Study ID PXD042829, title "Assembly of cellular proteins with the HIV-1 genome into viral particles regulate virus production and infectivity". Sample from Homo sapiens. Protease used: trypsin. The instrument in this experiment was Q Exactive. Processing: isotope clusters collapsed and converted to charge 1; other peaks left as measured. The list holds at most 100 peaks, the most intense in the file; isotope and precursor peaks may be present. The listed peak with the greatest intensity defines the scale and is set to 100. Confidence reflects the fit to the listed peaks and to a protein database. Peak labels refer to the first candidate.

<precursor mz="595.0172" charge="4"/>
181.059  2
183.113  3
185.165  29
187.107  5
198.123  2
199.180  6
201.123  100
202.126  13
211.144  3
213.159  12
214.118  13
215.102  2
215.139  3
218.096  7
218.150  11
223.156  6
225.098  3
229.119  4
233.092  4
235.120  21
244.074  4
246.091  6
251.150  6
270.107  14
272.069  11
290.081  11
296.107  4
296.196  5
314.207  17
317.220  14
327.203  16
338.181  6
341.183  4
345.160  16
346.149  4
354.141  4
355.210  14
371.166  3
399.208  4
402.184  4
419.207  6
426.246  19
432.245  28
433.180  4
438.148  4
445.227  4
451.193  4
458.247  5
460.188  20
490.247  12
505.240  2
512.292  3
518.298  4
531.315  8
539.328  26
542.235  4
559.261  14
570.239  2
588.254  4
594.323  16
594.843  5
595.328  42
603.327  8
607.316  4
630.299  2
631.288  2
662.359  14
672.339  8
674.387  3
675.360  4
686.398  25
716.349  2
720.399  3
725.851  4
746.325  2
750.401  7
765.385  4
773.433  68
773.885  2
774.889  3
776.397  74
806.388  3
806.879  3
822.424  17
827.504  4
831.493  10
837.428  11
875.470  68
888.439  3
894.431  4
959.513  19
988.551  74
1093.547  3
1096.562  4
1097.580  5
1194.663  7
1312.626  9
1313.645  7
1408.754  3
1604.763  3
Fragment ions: 419.207 y3 +PM(ox)R; 490.247 y4 +A; 603.327 y5 +L; 750.401 y6 +F; 837.428 y7 +S; 505.240 y12+++; 201.123 b2 +TV; 355.210 y3-CH4SO; 402.184 y3-NH3; 426.246 y4-CH4SO; 539.328 y5-CH4SO; 686.398 y6-CH4SO; 773.433 y7-CH4SO; 959.513 y8-CH4SO; 1096.562 y9-CH4SO; 183.113 b2-H2O; 202.126 b2 isotope
First choice: TVEC(cam)YNPHTDHWSFLAPM(ox)R
Certainty: 0.90
Modified residues: carbamidomethylation on C4 and oxidation on M18
Explained intensity: 30%
Bonds covered: 7 of 18
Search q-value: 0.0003
Protein match: Influenza virus NS1A-binding protein (IVNS1ABP, Q9Y6Y0)
Taxon: Homo sapiens
Order taken from the database: T1-V2, E3-P7, H8-W12, P17-R19